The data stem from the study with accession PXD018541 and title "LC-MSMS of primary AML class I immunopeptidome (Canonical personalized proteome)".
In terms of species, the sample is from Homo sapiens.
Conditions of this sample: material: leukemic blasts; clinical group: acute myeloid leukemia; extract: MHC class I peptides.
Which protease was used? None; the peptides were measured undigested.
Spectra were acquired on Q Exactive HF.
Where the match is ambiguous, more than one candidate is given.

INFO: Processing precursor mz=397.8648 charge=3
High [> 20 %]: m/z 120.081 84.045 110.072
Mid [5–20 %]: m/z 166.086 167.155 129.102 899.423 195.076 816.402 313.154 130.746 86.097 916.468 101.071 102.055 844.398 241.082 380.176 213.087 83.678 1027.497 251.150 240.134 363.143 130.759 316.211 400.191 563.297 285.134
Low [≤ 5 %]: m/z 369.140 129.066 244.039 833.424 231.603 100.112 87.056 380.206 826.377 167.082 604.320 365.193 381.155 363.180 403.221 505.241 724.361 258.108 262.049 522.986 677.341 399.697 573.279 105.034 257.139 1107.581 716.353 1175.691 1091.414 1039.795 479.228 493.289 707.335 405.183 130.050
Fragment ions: 84.045 is immonium E-H2O, 86.097 is immonium L/I, 87.056 is immonium N, 101.071 is immonium Q, 102.055 is a1, 110.072 is immonium H, 120.081 is immonium F, 166.086 is y1, 241.082 is b2-H2O, 251.150 is internal LH, 257.139 is internal HF-CO, 258.108 is internal EQ, 285.134 is internal HF, 313.154 is y2, 363.180 is b6-NH3²⁺, 365.193 is internal NLH, 369.140 is b3-H2O, 403.221 is y6²⁺, 493.289 is internal KNLH, 505.241 is b8-NH3²⁺, 563.297 is y4, 677.341 is y5, 724.361 is b6-H2O, 916.468 is y7-NH3
Best match: EEQKNLHFF
How sure: near certain, 99%
Could also be: n/a
Mods: none; Formula: C55H78N14O16; Mass error: +0.5 ppm; Explained intensity: 59%; Bond coverage: 5 of 8; Measured neutral mass: 1190.573 Da; Order not shown by the fragments: E1-Q3, L6-H7